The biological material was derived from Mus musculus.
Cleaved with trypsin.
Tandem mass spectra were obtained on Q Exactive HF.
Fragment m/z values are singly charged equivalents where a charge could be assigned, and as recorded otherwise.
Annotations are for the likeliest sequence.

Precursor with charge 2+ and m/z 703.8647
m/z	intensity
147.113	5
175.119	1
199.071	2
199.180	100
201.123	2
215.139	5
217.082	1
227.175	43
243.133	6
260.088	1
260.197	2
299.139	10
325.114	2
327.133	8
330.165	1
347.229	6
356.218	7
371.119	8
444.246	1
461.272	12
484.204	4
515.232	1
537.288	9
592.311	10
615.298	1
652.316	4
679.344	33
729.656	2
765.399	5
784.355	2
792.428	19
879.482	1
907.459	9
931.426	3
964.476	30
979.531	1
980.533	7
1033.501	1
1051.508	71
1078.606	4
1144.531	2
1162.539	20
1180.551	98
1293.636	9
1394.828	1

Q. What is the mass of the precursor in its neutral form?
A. By the relation M = (m/z − 1.00728) × 2, M is 1405.715 Da.

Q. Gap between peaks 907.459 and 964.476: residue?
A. Peak-to-peak difference 57.017; matches glycine (G), residue mass 57.021.

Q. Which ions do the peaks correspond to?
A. y1 = 147.11 | y2 = 260.20 | y3 = 347.23 | y4 = 461.27 | y5 = 592.31 | y6 = 679.34 | y7 = 792.43 | y8 = 907.46 | y9 = 964.48 | y10 = 1051.51 | y11 = 1180.55 | y12 = 1293.64 | b2 = 227.18 | b3 = 356.22 | b6 = 615.30 | y4-NH3 = 444.25 | y10-H2O = 1033.50 | y11-H2O = 1162.54 | a2 = 199.18 | internal ES-H2O = 199.07 | internal LS = 201.12 | internal LE-CO = 215.14 | internal ES = 217.08 | internal LE = 243.13 | internal SGD = 260.09 | internal LES = 330.17

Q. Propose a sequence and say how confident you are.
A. {"LLESGDLSMNSIK": 0.99}

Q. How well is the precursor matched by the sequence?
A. Error +1.8 ppm vs. calculated m/z 703.8634.